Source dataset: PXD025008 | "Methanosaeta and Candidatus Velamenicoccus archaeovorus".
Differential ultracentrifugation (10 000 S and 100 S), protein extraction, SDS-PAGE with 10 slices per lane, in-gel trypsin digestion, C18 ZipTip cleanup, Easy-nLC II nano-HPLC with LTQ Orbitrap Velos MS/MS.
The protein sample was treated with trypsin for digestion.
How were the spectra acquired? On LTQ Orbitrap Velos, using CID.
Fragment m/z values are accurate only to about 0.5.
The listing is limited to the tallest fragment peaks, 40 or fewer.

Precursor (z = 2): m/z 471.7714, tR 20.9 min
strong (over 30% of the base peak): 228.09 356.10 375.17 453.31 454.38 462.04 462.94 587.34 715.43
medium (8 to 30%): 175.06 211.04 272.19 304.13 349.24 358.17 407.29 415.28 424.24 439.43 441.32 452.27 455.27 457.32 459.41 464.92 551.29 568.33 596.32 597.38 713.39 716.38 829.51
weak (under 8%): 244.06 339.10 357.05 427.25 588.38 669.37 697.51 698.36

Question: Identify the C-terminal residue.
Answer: R, arginine.

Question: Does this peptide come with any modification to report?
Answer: No modification to report.

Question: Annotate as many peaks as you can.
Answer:
  175.06 y1
  211.04 b2-17
  228.09 b2
  304.13 y2
  339.10 b3-17
  356.10 b3
  357.05 b3 13C
  358.17 y3-17 or y6^2
  375.17 y3
  415.28 y7^2
  452.27 b4-17
  462.94 prec-18^2
  551.29 b5-17
  568.33 b5
  587.34 y5
  588.38 y5 13C
  697.51 y6-18
  698.36 y6-17
  715.43 y6
  716.38 y6 13C
  829.51 y7

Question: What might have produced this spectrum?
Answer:
  LNQIVAER [almost certain, 99%]

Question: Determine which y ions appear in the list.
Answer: y1, y2, y3, y5, y6 and y7.